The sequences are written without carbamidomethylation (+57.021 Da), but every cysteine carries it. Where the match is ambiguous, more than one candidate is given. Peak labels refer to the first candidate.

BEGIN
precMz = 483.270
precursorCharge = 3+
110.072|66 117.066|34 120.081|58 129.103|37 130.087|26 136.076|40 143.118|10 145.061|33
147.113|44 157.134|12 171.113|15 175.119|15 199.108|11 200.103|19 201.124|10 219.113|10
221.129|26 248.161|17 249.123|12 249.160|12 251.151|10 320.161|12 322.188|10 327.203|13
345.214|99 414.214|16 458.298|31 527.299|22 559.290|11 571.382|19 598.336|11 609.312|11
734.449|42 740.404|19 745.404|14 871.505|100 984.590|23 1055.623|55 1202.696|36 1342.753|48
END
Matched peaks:
y1 +K: 147.11
y2 +T: 248.16
y3 +P: 345.21
y4 +L: 458.30
y5 +I: 571.38
y6 +Y: 734.45
y7 +H: 871.51
y8 +I: 984.59
y9 +A: 1055.62
y10 +F: 1202.70
b2 +SG: 145.06
y1-H2O: 129.10
y1-NH3: 130.09
y3-H2O: 327.20
y12-H2O: 1342.75
b6-H2O: 559.29
a2: 117.07
int(PT-CO): 171.11
int(PT): 199.11
int(FA): 219.11
int(TF-CO): 221.13
int(TF): 249.12
int(IH): 251.15
int(TFA): 320.16
int(AIH): 322.19
int(IHY): 414.21
int(IHYI): 527.30
immonium H: 110.07
immonium F: 120.08
immonium Y: 136.08
Proposed peptides: {"SGTFAIHYILPTK": "99%"}
Elemental formula: C69H106N16O18; Calculated mass: 1446.7871 Da; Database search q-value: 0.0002; Residues whose order the peaks leave open: S1-G2

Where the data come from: Origin (species): Trypanosoma brucei. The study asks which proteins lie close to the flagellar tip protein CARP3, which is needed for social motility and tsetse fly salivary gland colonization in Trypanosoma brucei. Recorded for this sample: material: cells; time: bloodstream form. The proteins had been digested by trypsin. What were the spectra measured on? Q Exactive. Note that fragments of known charge are reported as if singly charged.